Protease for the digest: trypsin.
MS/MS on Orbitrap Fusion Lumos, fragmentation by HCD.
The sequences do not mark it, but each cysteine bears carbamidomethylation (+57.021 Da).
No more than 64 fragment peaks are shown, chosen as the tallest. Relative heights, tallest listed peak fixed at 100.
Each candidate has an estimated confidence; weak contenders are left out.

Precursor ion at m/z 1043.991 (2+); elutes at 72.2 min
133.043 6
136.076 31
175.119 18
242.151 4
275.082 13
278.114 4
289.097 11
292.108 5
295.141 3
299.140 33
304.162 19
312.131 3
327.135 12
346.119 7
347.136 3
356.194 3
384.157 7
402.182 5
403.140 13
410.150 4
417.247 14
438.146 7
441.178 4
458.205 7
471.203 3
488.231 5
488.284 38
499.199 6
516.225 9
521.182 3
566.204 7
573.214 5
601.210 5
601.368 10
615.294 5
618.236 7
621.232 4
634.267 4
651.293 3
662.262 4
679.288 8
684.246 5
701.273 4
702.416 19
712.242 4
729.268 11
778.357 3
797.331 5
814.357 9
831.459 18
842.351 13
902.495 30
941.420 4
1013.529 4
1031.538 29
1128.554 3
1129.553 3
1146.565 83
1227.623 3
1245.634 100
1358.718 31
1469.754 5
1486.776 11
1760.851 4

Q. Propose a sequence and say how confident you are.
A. YYGGCQIVDEAETIAIER
Estimated probability: 99%
Alternative assignments: none

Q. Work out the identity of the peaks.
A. 133.04 (immonium C(cam)) | 136.08 (immonium Y) | 175.12 (y1) | 242.15 (internal QI) | 275.08 (internal GGC) | 278.11 (internal YGG) | 289.10 (internal CQ) | 299.14 (a2) | 304.16 (y2) | 327.14 (b2) | 346.12 (internal GCQ) | 384.16 (b3) | 402.18 (internal CQI) | 403.14 (internal GGCQ) | 417.25 (y3) | 438.15 (internal YGGC) | 441.18 (b4) | 488.28 (y4) | 573.21 (a5) | 601.21 (b5) | 601.37 (y5) | 701.27 (a6) | 702.42 (y6) | 712.24 (b6-NH3) | 729.27 (b6) | 814.36 (a7) | 831.46 (y7) | 842.35 (b7) | 902.50 (y8) | 941.42 (b8) | 1013.53 (y9-H2O) | 1031.54 (y9) | 1128.55 (y10-H2O) | 1129.55 (y10-H2O 13C) | 1146.57 (y10) | 1227.62 (y11-H2O) | 1245.63 (y11) | 1358.72 (y12) | 1469.75 (y13-NH3) | 1486.78 (y13) | 1760.85 (y16)

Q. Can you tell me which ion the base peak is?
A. The peak at m/z 1245.634 is y11: the last 11 residues (VDEAETIAIER), charge 1+.

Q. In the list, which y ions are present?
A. y1, y2, y3, y4, y5, y6, y7, y8, y9, y10, y11, y12, y13 and y16.